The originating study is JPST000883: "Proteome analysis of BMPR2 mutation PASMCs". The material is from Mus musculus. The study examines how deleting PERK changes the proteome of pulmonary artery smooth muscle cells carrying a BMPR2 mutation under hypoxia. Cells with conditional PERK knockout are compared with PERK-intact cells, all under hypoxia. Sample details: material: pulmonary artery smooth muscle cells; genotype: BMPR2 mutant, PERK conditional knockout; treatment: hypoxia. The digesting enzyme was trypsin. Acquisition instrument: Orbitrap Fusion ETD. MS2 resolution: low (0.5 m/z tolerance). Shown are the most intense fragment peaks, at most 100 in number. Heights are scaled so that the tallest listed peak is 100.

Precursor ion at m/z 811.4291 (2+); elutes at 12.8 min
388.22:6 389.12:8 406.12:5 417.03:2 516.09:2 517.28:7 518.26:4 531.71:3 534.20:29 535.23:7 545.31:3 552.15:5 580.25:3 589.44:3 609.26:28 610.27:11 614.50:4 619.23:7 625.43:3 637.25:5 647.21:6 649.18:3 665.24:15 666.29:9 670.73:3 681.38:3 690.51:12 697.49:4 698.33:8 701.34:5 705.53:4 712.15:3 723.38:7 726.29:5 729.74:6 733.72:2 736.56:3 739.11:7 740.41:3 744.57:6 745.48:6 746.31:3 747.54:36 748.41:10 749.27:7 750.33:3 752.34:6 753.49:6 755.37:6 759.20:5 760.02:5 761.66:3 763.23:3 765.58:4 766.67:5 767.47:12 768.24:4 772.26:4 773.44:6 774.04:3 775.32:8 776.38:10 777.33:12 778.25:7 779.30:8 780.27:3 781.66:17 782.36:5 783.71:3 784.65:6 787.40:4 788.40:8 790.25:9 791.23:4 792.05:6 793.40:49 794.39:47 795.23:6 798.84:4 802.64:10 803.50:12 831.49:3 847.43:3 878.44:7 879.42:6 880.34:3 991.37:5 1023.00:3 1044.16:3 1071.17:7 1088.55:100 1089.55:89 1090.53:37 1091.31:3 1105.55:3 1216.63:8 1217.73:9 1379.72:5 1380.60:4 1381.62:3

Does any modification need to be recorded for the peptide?
No, none.

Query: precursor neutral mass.
1620.844 Da, where the mass equals 2 times (m/z − 1.00728).

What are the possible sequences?
KNYKPIMQTTGNAR [very high, 98%]

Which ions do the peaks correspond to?
mz,ion
388.22,b3-H2O
389.12,b3-NH3
406.12,b3
517.28,b4-NH3
534.20,b4
535.23,b4 isotope
609.26,y11(2+)
619.23,y6
690.51,y12(2+)
744.57,b6
747.54,y7 or y13(2+)
802.64,precursor-H2O(2+)
878.44,y8
1088.55,y10
1216.63,y11
1379.72,y12
1380.60,y12 isotope

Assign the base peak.
m/z 1088.55 = y10; the last 10 residues (PIMQTTGNAR), charge 1+.

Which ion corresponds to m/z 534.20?
At m/z 534.20 the ion is b4, which denotes the first 4 residues (KNYK), charge 1+.

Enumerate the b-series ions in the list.
b3, b4 and b6.